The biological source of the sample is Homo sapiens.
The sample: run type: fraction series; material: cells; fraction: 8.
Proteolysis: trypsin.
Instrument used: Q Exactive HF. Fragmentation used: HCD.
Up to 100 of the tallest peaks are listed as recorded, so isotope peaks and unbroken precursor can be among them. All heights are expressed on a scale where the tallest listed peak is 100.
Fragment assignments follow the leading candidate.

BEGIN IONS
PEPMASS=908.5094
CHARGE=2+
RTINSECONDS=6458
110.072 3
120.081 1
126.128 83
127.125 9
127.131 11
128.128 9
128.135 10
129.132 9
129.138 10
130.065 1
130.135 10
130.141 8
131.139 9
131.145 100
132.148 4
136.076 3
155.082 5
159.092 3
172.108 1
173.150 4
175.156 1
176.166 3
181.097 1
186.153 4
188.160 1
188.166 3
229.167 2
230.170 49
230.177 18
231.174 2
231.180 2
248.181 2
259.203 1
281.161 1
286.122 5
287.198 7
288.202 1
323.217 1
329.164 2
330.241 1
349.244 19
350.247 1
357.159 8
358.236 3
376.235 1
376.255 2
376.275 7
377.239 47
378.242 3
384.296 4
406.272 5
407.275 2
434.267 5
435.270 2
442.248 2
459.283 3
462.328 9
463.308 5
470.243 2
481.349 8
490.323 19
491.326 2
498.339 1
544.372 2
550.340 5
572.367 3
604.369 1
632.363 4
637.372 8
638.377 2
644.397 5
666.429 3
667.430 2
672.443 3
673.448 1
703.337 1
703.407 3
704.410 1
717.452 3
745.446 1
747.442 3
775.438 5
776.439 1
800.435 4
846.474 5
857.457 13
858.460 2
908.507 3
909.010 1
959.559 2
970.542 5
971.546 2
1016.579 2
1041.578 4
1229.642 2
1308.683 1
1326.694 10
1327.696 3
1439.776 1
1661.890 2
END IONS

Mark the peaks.
120.081 -> Imm-F; 126.128 -> reporter; 127.125 -> reporter; 127.131 -> reporter; 128.128 -> reporter; 128.135 -> reporter; 129.132 -> reporter; 129.138 -> reporter; 130.135 -> reporter; 130.141 -> reporter; 131.139 -> reporter; 131.145 -> reporter; 132.148 -> reporter isotope; 136.076 -> Imm-Y; 155.082 -> PG internal; 230.170 -> cleaved tag; 231.174 -> cleaved tag isotope; 286.122 -> PGM internal; 349.244 -> a1; 350.247 -> a1 isotope; 357.159 -> PGMA internal; 376.275 -> y1; 377.239 -> b1; 378.242 -> b1 isotope; 462.328 -> a2; 463.308 -> y2; 470.243 -> PGMAI internal; 490.323 -> b2; 491.326 -> b2 isotope; 550.340 -> y3; 637.372 -> y4; 638.377 -> y4 isotope; 644.397 -> b4; 747.442 -> a5; 775.438 -> b5; 776.439 -> b5 isotope; 800.435 -> y5; 846.474 -> b6; 857.457 -> y6; 858.460 -> y6 isotope; 908.507 -> parent++; 909.010 -> parent++ isotope; 959.559 -> b7; 970.542 -> y7; 971.546 -> y7 isotope; 1016.579 -> b8; 1041.578 -> y8; 1229.642 -> y10; 1308.683 -> y11-H2O; 1326.694 -> y11; 1327.696 -> y11 isotope; 1439.776 -> y12

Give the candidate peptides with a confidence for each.
(tmt)-FLPGMAIGYSSSK(tmt) [confident, 99%]

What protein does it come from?
Spermidine synthase (SRM, P19623), residues 136 to 148.

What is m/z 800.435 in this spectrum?
m/z 800.435 = y5; the last 5 residues (YSSSK), charge 1+.